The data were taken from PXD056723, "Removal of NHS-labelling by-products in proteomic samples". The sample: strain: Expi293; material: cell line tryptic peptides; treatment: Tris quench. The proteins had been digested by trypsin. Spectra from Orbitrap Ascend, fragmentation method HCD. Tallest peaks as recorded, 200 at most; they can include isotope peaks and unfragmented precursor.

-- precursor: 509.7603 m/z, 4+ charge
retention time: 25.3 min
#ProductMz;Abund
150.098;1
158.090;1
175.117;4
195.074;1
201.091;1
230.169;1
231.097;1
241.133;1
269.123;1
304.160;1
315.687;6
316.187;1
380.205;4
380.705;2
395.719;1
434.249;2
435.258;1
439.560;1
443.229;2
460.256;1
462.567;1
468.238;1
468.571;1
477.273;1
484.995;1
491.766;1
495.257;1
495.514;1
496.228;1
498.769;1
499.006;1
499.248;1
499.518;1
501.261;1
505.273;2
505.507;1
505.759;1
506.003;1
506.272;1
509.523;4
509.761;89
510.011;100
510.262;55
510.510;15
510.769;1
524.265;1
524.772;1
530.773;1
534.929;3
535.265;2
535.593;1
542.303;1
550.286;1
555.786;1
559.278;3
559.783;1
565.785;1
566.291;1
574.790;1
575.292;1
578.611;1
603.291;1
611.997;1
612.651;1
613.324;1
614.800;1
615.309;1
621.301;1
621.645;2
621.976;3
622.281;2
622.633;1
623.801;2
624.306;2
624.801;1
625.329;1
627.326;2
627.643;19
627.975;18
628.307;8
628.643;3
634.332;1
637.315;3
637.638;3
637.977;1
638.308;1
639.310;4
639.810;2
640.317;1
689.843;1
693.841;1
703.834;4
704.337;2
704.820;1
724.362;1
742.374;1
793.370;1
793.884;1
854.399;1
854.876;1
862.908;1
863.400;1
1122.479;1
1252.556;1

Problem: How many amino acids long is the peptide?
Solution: Residues: 15.

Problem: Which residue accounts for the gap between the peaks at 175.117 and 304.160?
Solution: The gap amounts to 129.043; the matching residue is glutamate (E) at residue mass 129.043.

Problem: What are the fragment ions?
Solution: y1-NH3 (158.090) | y1 (175.117) | internal TE (231.097) | y2 (304.160) | y5++ (315.687) | y5++ isotope (316.187) | y6++ (380.205) | y6++ isotope (380.705) | b4++ (395.719) | b1 (434.249) | y3-NH3 (443.229) | y3 (460.256) | y12+++ (468.238) | y12+++ isotope (468.571) | y8++ (495.257) | precursor-NH3++++ (505.507) | precursor-NH3++++ isotope (505.759) | precursor++++ (509.761) | precursor++++ isotope (510.011) | precursor++++ 2nd isotope (510.262) | precursor++++ 3rd isotope (510.510) | b7++ (524.265) | b7++ isotope (524.772) | y9++ (530.773) | y14+++ (534.929) | y14+++ isotope (535.265) | y4-NH3 (542.303) | y10-H2O++ (550.286) | y10++ (559.278) | y10++ isotope (559.783) | b8-H2O++ (565.785) | b8-H2O++ isotope (566.291) | b8++ (574.790) | b8++ isotope (575.292) | y5-NH3 (613.324) | y11-H2O++ (614.800) | b14+++ (621.301) | y11++ (623.801) | y11++ isotope (624.306) | b3 (634.332) | b9++ (639.310) | b9++ isotope (639.810) | b9++ 2nd isotope (640.317) | b10++ (703.834) | b10++ isotope (704.337) | y6-NH3 (742.374) | y14-NH3++ (793.370)

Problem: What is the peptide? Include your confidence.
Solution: {"(tmtpro)-EAEREGATEEAVRER": "99%"}

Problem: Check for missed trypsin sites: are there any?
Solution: 2, on the C-terminal side of R4 and R13.